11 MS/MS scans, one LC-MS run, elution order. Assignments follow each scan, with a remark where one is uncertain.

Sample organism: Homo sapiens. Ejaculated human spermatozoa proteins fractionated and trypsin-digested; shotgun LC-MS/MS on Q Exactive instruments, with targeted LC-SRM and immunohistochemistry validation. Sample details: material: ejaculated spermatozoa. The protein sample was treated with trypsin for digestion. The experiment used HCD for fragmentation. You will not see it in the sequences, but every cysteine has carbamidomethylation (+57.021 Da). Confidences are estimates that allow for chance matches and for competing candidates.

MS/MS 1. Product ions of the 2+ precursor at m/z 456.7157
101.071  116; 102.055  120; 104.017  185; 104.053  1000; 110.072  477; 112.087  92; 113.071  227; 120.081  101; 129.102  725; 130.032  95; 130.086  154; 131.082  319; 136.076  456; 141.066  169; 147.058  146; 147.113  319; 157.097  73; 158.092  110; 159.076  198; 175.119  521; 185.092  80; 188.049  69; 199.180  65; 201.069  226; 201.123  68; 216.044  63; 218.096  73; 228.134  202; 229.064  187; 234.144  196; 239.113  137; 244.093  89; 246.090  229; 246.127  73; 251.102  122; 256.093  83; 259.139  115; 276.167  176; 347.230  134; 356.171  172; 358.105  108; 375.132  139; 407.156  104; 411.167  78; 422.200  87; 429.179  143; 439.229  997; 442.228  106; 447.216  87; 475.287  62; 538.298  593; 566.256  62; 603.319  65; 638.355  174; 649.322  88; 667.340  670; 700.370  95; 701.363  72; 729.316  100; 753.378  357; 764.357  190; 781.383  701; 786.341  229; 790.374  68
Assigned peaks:
y1 175.12
y2 276.17
y3 439.23
y4 538.30
y5 667.34
y6 781.38
b2 246.09
b3 375.13
y1-NH3 158.09
y2-NH3 259.14
y3-NH3 422.20
y6-NH3 764.36
b2-NH3 229.06
b3-NH3 358.11
a2 218.10
int. NE 244.09
imm(E) 102.06
imm(M) 104.05
imm(R-NH3) 112.09
imm(Y) 136.08
Best match: MNEVYTR
Certainty: very strong

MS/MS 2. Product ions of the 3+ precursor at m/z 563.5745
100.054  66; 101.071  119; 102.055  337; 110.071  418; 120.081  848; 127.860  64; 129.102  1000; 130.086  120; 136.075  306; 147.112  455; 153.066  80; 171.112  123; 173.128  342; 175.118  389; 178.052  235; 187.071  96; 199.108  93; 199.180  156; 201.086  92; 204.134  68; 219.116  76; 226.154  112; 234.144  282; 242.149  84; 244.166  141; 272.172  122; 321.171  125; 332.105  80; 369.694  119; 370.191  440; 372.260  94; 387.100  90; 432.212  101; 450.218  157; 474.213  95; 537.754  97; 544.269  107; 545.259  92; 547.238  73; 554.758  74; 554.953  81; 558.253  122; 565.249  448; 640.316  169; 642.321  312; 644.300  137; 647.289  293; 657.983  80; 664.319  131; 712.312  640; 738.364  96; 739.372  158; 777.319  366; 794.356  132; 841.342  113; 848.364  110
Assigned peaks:
y1 147.11
y2 234.14
y3 321.17
y4 450.22
y5 565.25
y6 712.31
y7 841.34
b4 474.21
b7 777.32
b8 848.36
y1-H2O 129.10
y1-NH3 130.09
y4-H2O 432.21
y5-H2O 547.24
b6-H2O 644.30
imm(E) 102.06
imm(F) 120.08
Best match: KDTESTDAEFDESSK
Certainty: very strong

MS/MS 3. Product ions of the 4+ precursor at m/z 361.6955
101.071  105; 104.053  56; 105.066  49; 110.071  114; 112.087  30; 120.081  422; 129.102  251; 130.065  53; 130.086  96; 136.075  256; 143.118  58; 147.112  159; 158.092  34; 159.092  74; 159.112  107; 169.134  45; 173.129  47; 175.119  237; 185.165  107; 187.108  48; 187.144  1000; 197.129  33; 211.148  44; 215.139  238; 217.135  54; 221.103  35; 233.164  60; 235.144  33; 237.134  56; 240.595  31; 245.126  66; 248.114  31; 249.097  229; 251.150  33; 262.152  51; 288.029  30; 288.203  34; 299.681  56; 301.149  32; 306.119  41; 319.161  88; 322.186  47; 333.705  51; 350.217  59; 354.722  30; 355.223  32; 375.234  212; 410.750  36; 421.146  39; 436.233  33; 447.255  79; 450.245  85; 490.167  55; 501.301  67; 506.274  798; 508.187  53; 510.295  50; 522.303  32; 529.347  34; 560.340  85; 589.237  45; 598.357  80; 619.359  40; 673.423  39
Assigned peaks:
y1 147.11
y3 319.16
y4 447.26
y5 560.34
y6 673.42
y7 2+ 410.75
y1-H2O 129.10
y1-NH3 130.09
y3-H2O 301.15
b3-H2O 306.12
b4-NH3 421.15
imm(H) 110.07
imm(F) 120.08
Best match: Q(deam)GHNSVFLIKGDK
Certainty: weak
Alternative assignments: QGHN(deam)SVFLIKGDK (weak)
The doubt is over which residue is modified.

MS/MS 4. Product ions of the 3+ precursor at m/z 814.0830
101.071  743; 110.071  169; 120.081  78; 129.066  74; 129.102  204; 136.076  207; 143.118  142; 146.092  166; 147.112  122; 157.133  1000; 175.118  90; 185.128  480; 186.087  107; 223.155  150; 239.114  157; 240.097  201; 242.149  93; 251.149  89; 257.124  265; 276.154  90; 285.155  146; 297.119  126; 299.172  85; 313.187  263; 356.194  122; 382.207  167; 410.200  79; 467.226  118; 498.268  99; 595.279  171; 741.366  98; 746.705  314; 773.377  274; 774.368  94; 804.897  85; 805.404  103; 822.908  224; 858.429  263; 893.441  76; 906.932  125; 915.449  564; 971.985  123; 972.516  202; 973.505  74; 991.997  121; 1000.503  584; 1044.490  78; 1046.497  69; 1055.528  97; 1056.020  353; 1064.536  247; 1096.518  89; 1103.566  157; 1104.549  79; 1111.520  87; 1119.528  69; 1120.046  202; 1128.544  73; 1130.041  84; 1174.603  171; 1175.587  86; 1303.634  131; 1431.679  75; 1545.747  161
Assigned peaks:
y1 147.11
y2 276.15
y8 972.52
y9 1103.57
y10 1174.60
y11 1303.63
y12 1431.68
y13 1545.75
y13 2+ 773.38
y14 2+ 822.91
y15 2+ 858.43
y16 2+ 915.45
y17 2+ 971.99
y18 2+ 1000.50
y19 2+ 1064.54
y20 2+ 1128.54
b2 185.13
b3 313.19
b5 498.27
y1-H2O 129.10
y16-NH3 2+ 906.93
y18-NH3 2+ 992.00
y19-H2O 2+ 1055.53
y19-NH3 2+ 1056.02
y20-NH3 2+ 1120.05
a2 157.13
int. QG 186.09
int. IQ 242.15
int. QQ 257.12
int. GIN 285.16
int. QGI 299.17
int. GINA 356.19
imm(Q) 101.07
Best match: AIQQGINAVNQEAMNNAQRIEK
Certainty: very strong

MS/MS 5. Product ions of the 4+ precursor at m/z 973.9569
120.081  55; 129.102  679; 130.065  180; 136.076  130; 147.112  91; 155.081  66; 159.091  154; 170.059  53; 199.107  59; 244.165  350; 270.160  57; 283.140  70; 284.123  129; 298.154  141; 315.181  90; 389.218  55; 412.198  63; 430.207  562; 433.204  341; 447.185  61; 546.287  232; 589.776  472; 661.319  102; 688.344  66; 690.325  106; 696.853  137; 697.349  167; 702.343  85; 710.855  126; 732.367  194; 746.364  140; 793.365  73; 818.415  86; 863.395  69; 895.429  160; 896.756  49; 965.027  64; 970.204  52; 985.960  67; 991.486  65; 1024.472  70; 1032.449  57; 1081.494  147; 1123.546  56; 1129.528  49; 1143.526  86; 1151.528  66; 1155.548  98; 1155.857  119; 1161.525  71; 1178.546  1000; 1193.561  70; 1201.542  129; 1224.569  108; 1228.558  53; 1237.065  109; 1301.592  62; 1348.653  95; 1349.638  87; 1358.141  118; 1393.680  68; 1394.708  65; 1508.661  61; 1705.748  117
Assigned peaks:
y1 147.11
y4 433.20
y5 546.29
y6 732.37
y7 895.43
y8 1024.47
y9 1081.49
y10 1178.55
y10 2+ 589.78
y12 1348.65
y17 2+ 985.96
y21 2+ 1201.54
y22 2+ 1237.07
b2 315.18
b3 430.21
b5 690.33
b6 818.42
b11 2+ 661.32
b12 2+ 710.86
b23 2+ 1301.59
b24 2+ 1358.14
y1-H2O 129.10
y10-NH3 1161.53
b2-NH3 298.15
b3-H2O 412.20
b12-NH3 2+ 702.34
int. PG 155.08
int. PGE 284.12
int. PYK 389.22
int. PGEY 447.19
imm(F) 120.08
imm(Y) 136.08
imm(W) 159.09
Best match: KWDPYKQGFGNVATNTDGKNYCGLPGEYWLGNDK
Certainty: very strong

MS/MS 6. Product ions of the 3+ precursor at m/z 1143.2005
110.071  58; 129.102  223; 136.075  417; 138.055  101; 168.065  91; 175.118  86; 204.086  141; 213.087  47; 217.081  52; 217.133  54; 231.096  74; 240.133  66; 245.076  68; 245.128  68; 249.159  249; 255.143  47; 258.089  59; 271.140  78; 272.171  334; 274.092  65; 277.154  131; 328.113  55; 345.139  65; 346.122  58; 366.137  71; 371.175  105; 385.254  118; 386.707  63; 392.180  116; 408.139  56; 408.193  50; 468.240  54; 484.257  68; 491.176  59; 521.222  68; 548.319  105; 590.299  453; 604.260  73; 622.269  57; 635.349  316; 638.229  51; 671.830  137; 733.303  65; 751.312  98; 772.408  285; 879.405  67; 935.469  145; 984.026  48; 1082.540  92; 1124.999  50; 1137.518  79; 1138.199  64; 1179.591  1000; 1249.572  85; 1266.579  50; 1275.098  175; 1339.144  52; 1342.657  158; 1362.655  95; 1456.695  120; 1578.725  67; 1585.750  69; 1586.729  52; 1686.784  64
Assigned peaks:
y1 175.12
y2 272.17
y3 385.25
y4 548.32
y5 635.35
y6 772.41
y6 2+ 386.71
y7 935.47
y7 2+ 468.24
y8 1082.54
y9 1179.59
y9 2+ 590.30
y10 1342.66
y10 2+ 671.83
y11 1456.70
y12 1585.75
y13 1686.78
y20 2+ 1275.10
y21 2+ 1339.14
b2 277.15
b3 392.18
y2-NH3 255.14
y20-NH3 2+ 1266.58
a2 249.16
int. TE-H2O 213.09
int. SE 217.08
int. PF-CO 217.13
int. TE 231.10
int. PF 245.13
int. PC 258.09
int. TEN 345.14
int. PCL 371.18
int. YPF 408.19
int. PCLL 484.26
imm(H) 110.07
imm(Y) 136.08
Best match: IYDKTEKPCLLSEYTENYPFYHSYLPR isolated at M+1
Certainty: strong

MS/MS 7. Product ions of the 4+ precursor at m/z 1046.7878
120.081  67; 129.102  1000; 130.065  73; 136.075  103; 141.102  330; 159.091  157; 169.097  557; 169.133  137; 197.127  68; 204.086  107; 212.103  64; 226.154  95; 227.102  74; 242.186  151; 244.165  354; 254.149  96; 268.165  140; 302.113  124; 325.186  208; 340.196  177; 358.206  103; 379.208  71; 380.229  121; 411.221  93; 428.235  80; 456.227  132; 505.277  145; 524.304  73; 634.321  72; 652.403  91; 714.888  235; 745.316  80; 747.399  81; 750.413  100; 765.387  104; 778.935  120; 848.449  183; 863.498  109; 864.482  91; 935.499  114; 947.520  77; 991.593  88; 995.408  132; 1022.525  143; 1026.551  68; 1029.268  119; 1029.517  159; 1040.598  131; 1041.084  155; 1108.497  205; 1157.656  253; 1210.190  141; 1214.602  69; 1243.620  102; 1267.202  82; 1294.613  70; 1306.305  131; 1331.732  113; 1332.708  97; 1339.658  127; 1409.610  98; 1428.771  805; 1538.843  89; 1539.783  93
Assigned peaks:
y2 244.17
y3 358.21
y4 505.28
y5 634.32
y6 747.40
y7 848.45
y8 947.52
y10 1157.66
y12 1331.73
y13 1428.77
y13 2+ 714.89
y14 2+ 778.94
y19 2+ 1040.60
y22 2+ 1210.19
y23 2+ 1267.20
b2 169.10
b3 268.17
b4 325.19
b5 456.23
b8 745.32
b10 995.41
b11 1108.50
b13 1409.61
y1-H2O 129.10
y2-H2O 226.15
y3-H2O 340.20
a2 141.10
a5 428.24
int. PV-CO 169.13
int. PV 197.13
int. NP 212.10
int. PE 227.10
int. LK 242.19
int. PVG 254.15
int. WD 302.11
int. PELA 411.22
int. PELAL 524.30
int. PELALK 652.40
imm(F) 120.08
imm(Y) 136.08
imm(W) 159.09
Best match: APVGMSSDSYIWDLENPNKPELALKPSSPLVTLEFNPK
Certainty: very strong

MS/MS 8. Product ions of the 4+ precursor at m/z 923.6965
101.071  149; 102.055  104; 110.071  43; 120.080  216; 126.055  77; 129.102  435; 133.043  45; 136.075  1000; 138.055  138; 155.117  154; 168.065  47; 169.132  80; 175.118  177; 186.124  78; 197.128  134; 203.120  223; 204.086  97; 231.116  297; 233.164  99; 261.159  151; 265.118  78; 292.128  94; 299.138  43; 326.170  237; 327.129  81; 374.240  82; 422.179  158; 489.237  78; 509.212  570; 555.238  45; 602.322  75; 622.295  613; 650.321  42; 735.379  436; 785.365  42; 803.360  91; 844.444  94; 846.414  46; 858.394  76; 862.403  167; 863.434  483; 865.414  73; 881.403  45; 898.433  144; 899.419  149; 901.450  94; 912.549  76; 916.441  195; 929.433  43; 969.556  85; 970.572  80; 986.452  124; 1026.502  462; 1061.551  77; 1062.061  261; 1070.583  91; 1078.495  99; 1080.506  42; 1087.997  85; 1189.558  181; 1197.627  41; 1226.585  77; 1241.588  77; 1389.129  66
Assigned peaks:
y1 175.12
y3 422.18
y4 509.21
y5 622.30
y6 735.38
y7 863.43
y8 1026.50
y9 1189.56
y18 2+ 1088.00
b2 231.12
b7 803.36
b8 916.44
y7-NH3 846.41
b8-H2O 898.43
b8-NH3 899.42
a2 203.12
int. PV-CO 169.13
int. GK 186.12
int. PV 197.13
int. QY 292.13
int. PVE 326.17
imm(Q) 101.07
imm(E) 102.06
imm(C(cam)) 133.04
imm(Y) 136.08
Best match: VMIDNETLPVEYLGGKPLCMNQYYQILSSCR
Certainty: strong

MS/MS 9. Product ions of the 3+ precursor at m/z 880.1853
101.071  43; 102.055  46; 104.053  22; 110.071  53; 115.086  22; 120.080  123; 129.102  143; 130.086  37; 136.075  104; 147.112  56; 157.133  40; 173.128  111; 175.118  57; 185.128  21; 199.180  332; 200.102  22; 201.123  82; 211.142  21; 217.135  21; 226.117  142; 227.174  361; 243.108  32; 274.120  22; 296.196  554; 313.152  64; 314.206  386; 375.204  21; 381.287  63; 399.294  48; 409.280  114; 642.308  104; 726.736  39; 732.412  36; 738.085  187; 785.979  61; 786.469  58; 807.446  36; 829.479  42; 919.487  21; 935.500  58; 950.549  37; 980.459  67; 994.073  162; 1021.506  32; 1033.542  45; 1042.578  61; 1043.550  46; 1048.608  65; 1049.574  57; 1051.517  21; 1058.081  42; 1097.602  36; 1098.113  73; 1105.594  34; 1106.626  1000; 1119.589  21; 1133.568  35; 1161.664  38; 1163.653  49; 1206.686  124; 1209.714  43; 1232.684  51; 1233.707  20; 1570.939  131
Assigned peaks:
y1 147.11
y3 375.20
y6 807.45
y7 935.50
y8 1048.61
y9 1161.66
y13 1570.94
y13 2+ 785.98
y16 2+ 950.55
y17 2+ 994.07
y19 2+ 1106.63
y21 2+ 1206.69
b2 227.17
b3 314.21
y1-H2O 129.10
y1-NH3 130.09
y18-NH3 2+ 1049.57
y19-NH3 2+ 1098.11
b3-H2O 296.20
b4-H2O 409.28
a2 199.18
int. AI-CO 157.13
int. LS-CO 173.13
int. AI 185.13
int. LS 201.12
int. IP 211.14
int. PQ 226.12
int. PQSSLE 642.31
imm(Q) 101.07
imm(E) 102.06
imm(M) 104.05
imm(Y) 136.08
Best match: ILSIPQSSLEPLKAIIQYRLPMK
Certainty: very strong

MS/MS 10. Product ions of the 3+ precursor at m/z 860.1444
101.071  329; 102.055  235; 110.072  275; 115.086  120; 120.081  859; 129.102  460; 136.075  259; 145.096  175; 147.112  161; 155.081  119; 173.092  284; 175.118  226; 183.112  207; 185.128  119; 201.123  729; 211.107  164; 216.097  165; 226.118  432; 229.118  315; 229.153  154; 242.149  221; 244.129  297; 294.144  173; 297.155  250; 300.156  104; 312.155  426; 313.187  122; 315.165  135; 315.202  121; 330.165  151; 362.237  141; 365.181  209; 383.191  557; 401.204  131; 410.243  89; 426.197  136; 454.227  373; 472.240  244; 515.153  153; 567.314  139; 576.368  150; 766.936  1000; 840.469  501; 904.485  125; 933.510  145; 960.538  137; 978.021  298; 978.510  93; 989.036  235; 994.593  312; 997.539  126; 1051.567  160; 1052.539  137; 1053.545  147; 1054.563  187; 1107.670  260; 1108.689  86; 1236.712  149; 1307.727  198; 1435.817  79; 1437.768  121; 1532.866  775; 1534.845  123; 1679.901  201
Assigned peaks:
y1 147.11
y3 362.24
y5 576.37
y9 994.59
y10 1107.67
y11 1236.71
y13 1435.82
y14 1532.87
y14 2+ 766.94
y15 2+ 840.47
y17 2+ 933.51
y18 2+ 997.54
b2 229.12
b3 330.17
b4 401.20
b5 472.24
y1-H2O 129.10
y18-NH3 2+ 989.04
b2-H2O 211.11
b3-H2O 312.16
b4-H2O 383.19
b5-H2O 454.23
b6-H2O 567.31
a1 102.06
a2 201.12
int. TA-CO 145.10
int. TA-H2O 155.08
int. TA 173.09
int. AL 185.13
int. QS 216.10
int. PQ 226.12
int. LQ 242.15
int. TAA 244.13
int. PQA 297.16
int. ELG 300.16
int. ALQ 313.19
int. QSV 315.17
int. PQAE 426.20
imm(Q) 101.07
imm(F) 120.08
Best match: EVTAALQSVFPQAELGTFLTLSKK
Certainty: very strong

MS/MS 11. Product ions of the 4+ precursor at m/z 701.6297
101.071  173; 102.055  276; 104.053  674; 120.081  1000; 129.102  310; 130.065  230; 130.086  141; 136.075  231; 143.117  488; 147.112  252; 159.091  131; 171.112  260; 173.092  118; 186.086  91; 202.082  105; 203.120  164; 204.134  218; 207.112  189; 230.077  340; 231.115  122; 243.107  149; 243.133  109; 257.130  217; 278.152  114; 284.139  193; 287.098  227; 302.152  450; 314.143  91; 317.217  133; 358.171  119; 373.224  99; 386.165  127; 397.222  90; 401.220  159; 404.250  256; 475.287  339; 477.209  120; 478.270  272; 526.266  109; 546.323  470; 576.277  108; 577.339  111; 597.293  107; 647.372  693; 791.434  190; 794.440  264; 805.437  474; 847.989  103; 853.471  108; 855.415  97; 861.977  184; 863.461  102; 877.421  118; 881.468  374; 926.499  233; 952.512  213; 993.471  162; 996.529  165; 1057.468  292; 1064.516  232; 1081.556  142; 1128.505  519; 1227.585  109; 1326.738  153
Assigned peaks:
y1 147.11
y2 204.13
y3 317.22
y4 404.25
y5 475.29
y6 546.32
y7 647.37
y8 794.44
y9 881.47
y10 952.51
y11 1081.56
b2 230.08
b3 287.10
b4 386.17
b12 1326.74
b14 2+ 805.44
b15 2+ 861.98
b16 2+ 926.50
y1-H2O 129.10
y1-NH3 130.09
y9-H2O 863.46
y11-NH3 1064.52
b15-NH3 2+ 853.47
b18-H2O 2+ 996.53
a2 202.08
a4 358.17
int. LG-CO 143.12
int. LG 171.11
int. TA 173.09
int. LE 243.13
int. PW 284.14
int. LPW 397.22
int. PWLE 526.27
imm(E) 102.06
imm(F) 120.08
imm(W) 159.09
Best match: NDGVETIKSRLLPWLEASFTAASLGK
Certainty: very strong